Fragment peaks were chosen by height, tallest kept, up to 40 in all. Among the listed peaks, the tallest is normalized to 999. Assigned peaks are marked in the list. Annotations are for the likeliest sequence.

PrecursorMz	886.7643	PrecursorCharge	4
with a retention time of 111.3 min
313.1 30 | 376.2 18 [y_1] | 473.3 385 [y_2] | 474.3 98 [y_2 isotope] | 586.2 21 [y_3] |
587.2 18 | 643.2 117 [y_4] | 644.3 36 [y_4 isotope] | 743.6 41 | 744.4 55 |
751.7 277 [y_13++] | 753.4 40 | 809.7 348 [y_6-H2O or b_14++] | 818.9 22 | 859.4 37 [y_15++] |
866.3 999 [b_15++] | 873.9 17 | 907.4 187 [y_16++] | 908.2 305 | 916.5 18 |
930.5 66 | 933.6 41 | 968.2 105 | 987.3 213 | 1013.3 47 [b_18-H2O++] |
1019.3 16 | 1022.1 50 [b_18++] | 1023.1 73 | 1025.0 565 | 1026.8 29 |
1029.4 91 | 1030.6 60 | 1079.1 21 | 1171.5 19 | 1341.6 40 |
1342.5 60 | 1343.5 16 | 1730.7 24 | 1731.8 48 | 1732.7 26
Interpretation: [+229.1629]-FGPSQTPAAFLSALLPSQPPPVAVNALGLPK[+229.1629] 60%

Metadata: The biological material was derived from Mus musculus. The enzyme used for digestion was trypsin. Peptides were fragmented with CID. Expect fragment mass errors of up to 0.5 m/z.